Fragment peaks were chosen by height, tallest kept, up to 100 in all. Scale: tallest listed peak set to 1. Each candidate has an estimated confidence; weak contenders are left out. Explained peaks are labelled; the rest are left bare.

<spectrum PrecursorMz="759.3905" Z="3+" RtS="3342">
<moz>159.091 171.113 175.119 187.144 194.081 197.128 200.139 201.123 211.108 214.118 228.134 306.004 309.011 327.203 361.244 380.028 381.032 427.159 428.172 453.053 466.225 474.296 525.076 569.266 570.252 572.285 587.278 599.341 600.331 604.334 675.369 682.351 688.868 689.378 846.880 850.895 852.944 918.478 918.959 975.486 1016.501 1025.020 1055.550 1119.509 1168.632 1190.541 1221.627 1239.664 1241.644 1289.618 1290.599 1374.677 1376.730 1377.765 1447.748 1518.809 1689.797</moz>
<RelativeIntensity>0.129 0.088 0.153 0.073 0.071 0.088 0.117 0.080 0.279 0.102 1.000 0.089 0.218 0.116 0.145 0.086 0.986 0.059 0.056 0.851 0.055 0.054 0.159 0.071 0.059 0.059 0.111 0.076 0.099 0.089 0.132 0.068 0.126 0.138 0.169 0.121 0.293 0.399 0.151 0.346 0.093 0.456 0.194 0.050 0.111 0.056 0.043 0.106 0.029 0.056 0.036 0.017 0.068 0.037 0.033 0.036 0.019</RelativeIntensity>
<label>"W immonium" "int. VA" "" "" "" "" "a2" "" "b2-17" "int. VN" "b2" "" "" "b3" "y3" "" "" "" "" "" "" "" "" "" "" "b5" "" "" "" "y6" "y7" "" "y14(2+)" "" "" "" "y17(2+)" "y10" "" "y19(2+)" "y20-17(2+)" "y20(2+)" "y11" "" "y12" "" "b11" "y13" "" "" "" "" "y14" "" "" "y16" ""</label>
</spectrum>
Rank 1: VQVNMWAAHALHSGVAGADTLK
ID confidence: confident, 99%
Modified residues: none; Formula: C100H158N30O29S; From protein: Sal-like protein 4 (Sall4, Q8BX22); Location: 232-253; Species: Mus musculus; Precursor neutral mass: 2275.150 Da; Order not fixed by the main ion series: V1-Q2, N4-M5, S13-V15, G17-D19, T20-K22

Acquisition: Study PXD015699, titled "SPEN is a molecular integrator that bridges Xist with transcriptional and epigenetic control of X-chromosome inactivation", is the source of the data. Sample organism: Mus musculus. Sample conditions: material: nuclear extract; extract: GFP-trap immunoprecipitate. Proteins were digested with trypsin. Note that the data were acquired on Q Exactive HF-X with HCD fragmentation.